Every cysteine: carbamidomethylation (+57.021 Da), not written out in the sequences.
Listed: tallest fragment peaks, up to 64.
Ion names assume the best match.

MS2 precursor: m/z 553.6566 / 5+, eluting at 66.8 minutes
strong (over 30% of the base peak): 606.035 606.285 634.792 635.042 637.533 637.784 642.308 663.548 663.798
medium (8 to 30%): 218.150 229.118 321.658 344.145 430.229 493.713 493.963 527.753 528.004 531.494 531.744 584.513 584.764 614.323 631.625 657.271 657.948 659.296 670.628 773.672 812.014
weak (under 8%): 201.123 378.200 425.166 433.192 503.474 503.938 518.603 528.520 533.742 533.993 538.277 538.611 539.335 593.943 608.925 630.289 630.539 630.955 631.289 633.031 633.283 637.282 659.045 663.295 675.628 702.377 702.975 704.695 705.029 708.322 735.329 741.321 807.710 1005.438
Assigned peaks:
| m/z | ion |
|---|---|
| 218.150 | y(2) +AK |
| 430.229 | y(4) +PD |
| 642.308 | y(6) +PD |
| 321.658 | y(6)^2+ |
| 378.200 | y(7)^2+ +I |
| 631.625 | y(16)^3+ |
| 807.710 | y(21)^3+ |
| 229.118 | b(2) +ID |
| 344.145 | b(3) +D |
| 657.271 | b(6) +PTD |
| 1005.438 | b(17)^2+ |
| 670.628 | b(17)^3+ |
| 708.322 | b(18)^3+ +I |
| 201.123 | a(2) |
Candidate peptides:
- IDDPTDSKPEDW(kyn)DKPEHIPDPDAK (prob. 35%)
Measured neutral mass: 2763.247 Da

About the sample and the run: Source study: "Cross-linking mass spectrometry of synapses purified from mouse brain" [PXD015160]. Taxonomy: Mus musculus. Cross-linking mass spectrometry of mouse hippocampal synaptosomes cross-linked with DSSO to map synaptic protein complexes. Three biologically independent replicates were analysed, each fractionated by strong cation exchange. Recorded for this sample: material: hippocampal synaptosomes; treatment: DSSO cross-linking. The enzyme used for digestion was trypsin. The measurements used LTQ Orbitrap as the mass spectrometer and CID for fragmentation.